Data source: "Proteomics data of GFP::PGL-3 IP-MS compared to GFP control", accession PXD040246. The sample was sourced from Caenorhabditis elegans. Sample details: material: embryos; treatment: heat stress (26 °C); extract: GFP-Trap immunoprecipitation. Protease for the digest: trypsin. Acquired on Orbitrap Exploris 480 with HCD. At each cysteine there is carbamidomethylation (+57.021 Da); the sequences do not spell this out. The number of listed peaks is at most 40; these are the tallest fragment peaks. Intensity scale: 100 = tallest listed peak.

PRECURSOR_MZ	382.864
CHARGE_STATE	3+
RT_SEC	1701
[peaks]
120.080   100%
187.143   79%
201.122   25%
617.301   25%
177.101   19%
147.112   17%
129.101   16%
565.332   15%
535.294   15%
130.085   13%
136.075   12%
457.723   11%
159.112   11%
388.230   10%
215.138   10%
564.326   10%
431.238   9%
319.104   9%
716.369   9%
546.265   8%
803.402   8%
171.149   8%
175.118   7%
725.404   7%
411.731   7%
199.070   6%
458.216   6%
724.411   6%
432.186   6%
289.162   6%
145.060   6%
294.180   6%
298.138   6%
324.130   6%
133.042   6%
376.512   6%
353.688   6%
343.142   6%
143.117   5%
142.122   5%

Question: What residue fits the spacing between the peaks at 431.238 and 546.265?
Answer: Taking the difference yields 115.027, in agreement with aspartate (D), residue mass 115.027.

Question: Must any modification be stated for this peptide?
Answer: No modification to report.

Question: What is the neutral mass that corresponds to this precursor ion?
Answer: The m/z less the proton mass (1.00728), all multiplied by 3, is 1145.570 Da.

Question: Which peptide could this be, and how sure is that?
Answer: TIESVADHFK
Confidence: 99%

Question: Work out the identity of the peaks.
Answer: 120.080 [imm. F] | 187.143 [a2] | 617.301 [y5] | 147.112 [y1] | 129.101 [y1-18] | 130.085 [y1-17] | 457.723 [y8-18^2] | 215.138 [b2] | 431.238 [y3] | 716.369 [y6] | 546.265 [y4] | 803.402 [y7] | 458.216 [y8-17^2] | 294.180 [y2] | 324.130 [internal ADH]

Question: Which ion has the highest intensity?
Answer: m/z 120.080 corresponds to imm. F, i.e. the immonium ion of phenylalanine.

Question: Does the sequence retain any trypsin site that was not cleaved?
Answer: None were missed.